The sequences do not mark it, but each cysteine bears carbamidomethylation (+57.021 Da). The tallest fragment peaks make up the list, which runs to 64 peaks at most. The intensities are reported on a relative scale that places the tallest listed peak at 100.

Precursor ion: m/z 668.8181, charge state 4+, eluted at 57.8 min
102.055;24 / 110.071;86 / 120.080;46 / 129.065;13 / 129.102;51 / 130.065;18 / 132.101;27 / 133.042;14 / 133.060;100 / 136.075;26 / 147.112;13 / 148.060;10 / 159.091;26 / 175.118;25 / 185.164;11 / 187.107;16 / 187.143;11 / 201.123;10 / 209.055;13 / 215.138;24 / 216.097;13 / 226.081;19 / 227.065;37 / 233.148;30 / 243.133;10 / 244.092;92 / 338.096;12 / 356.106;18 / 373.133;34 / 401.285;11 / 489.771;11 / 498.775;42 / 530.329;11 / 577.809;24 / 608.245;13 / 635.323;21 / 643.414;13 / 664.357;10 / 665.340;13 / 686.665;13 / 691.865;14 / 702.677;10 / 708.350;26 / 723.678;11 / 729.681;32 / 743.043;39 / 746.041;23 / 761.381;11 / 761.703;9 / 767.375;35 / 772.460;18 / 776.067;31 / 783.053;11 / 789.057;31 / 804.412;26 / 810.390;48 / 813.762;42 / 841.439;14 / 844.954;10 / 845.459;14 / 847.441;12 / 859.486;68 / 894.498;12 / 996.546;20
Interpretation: DQEIEM[Oxidation]RENELDSAHSEIELLR
Confidence: 99%
Molecular formula: C109H178N32O44S
Calculated mass: 2671.2395 Da
Share of listed intensity explained: 48%
Bond coverage: 14 of 21
Protein: Testis-specific gene 10 protein (TSGA10, Q9BZW7)
Residues: 533-554
Protein's organism: Homo sapiens
Measured neutral mass: 2671.243 Da
Order not fixed by the main ion series: D1-Q2, M6-E10, S13-A14
Ions assigned: 244.09 = b2, 110.07 = immonium H, 859.49 = y7, 810.39 = y20(3+), 498.78 = y8(2+), 227.07 = b2-NH3, 767.38 = y19(3+), 373.13 = b3, 729.68 = y18(3+), 175.12 = y1, 102.06 = immonium E, 577.81 = y10(2+), 215.14 = internal-EI-CO, 635.32 = y11(2+), 996.55 = y8, 226.08 = b2-H2O, 356.11 = b3-NH3, 772.46 = y6, 691.87 = y12(2+), 643.41 = y5, 216.10 = a2, 686.67 = y17(3+), 530.33 = y4, 489.77 = y8-H2O(2+), 401.29 = y3, 243.13 = internal-EI

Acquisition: Taxonomy: Homo sapiens. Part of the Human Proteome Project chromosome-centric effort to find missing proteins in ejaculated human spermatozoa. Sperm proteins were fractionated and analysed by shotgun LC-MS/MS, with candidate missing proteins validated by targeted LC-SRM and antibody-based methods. Protease used: trypsin. Precursors were fragmented using HCD.